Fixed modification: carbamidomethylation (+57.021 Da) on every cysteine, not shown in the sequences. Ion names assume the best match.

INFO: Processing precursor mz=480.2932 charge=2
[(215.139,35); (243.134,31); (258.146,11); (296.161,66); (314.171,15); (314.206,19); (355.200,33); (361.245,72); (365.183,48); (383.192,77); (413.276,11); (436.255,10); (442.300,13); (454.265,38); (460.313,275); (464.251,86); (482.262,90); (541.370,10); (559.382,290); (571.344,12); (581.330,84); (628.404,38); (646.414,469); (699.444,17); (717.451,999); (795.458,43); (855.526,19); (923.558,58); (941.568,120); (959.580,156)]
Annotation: y2 +K(hib)K at 361.245, y3 +V at 460.313, y4 +V at 559.382, y5 +S at 646.414, y6 +A at 717.451, b2 +EI at 243.134, b3 +A at 314.171, y3-18 at 442.300, y4-18 at 541.370, y5-18 at 628.404, y6-18 at 699.444, b3-18 at 296.161, b4-18 at 383.192, b5-18 at 482.262, b6-18 at 581.330, b7-18 at 795.458, a2 at 215.139, precursor at 959.580, int ASV at 258.146, int VK(hib) at 314.206, int VVK(hib) at 413.276
ID: EIASVVK(hib)K (0.90)
Calculated monoisotopic mass: 958.5699 Da
Precursor mass error: +2.0 ppm
Bonds covered: 5 of 7
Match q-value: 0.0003
Source protein: Aspartate aminotransferase, mitochondrial (Got2, P05202)
Protein positions: 228-235
Organism: Mus musculus
Precursor neutral mass: 958.572 Da
Order not fixed by the main ion series: E1-I2, K7-K8

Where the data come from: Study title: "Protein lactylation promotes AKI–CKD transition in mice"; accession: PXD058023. Origin (species): Mus musculus. Experimental condition: material: kidney. The protease here was trypsin. The data come from timsTOF Pro. Where isotope peaks gave a fragment's charge, it was converted to its singly charged m/z.